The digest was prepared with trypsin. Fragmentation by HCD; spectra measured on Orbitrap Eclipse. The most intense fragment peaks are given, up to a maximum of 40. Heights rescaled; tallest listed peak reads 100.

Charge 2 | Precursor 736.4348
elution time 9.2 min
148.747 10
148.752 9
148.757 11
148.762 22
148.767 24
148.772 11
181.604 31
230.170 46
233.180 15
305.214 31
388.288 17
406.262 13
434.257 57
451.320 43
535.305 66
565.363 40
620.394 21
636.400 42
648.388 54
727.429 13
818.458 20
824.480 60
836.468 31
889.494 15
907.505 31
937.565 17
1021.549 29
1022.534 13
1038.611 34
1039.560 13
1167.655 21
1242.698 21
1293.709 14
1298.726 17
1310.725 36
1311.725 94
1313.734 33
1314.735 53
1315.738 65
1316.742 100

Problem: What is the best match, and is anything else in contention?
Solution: [TMTpro]-ETISTANK[TMTpro]
Chance of being right: 98%

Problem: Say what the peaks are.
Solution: 305.214 = whole tag, 406.262 = a1, 434.257 = b1, 451.320 = y1, 535.305 = b2, 565.363 = y2, 620.394 = a3, 636.400 = y3, 648.388 = b3, 727.429 = prec-H2O++, 818.458 = b5-H2O, 824.480 = y5, 836.468 = b5, 889.494 = b6-H2O, 907.505 = b6, 937.565 = y6, 1021.549 = b7, 1038.611 = y7

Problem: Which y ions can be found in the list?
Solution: y1, y2, y3, y5, y6 and y7.